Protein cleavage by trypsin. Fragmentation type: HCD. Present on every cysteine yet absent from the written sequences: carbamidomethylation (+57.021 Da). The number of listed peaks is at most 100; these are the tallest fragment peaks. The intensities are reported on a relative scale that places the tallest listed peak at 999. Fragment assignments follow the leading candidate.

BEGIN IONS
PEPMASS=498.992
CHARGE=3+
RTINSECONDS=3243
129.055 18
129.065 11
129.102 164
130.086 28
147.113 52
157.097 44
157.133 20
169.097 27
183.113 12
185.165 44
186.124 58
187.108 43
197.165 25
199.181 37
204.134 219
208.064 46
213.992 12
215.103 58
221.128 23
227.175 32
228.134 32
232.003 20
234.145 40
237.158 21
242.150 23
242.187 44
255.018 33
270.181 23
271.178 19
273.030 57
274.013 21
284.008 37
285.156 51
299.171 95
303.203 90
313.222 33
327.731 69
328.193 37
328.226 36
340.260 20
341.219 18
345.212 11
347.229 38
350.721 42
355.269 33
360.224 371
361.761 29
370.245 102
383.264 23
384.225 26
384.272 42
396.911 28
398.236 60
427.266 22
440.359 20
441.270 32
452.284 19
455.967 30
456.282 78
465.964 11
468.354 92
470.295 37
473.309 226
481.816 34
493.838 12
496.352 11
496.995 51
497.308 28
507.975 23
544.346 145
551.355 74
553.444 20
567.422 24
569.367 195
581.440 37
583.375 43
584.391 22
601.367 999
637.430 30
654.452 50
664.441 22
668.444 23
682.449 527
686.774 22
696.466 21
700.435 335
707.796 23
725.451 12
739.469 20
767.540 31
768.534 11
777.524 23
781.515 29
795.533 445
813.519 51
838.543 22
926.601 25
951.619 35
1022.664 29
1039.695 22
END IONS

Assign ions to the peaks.
147.113,y1 +K
204.134,y2 +G
303.203,y3 +V
360.224,y4 +G
473.309,y5 +I
237.158,y5^2
544.346,y6 +A
601.367,y7 +G
700.435,y8 +V
350.721,y8^2
813.519,y9 +I
926.601,y10 +I
1039.695,y11 +L
584.391,y12^2 +K
215.103,b2 +VD
456.282,b4 +LK
569.367,b5 +L
682.449,b6 +I
795.533,b7 +I
951.619,b9 +VG
1022.664,b10 +A
129.102,y1-H2O
130.086,y1-NH3
186.124,y2-H2O
551.355,b5-H2O
664.441,b6-H2O
777.524,b7-H2O
187.108,a2
654.452,a6
767.540,a7
129.065,internal GA
157.097,internal VG
199.181,internal LI-CO
227.175,internal LI
228.134,internal VGA
242.150,internal GAI
242.187,internal LK
270.181,internal IVG
299.171,internal GAIG
340.260,internal LII
341.219,internal IVGA
355.269,internal LKL
383.264,internal IIVG
468.354,internal LKLI
470.295,internal DLKL

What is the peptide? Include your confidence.
  VDLKLIIVGAIGVGK (99%)

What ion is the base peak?
m/z 601.367 is due to y7, that is, the last 7 residues (GAIGVGK), charge 1+.

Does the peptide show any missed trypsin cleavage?
1, C-terminal to K4.

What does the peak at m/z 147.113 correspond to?
m/z 147.113 is due to y1, that is, the last residue (K), charge 1+.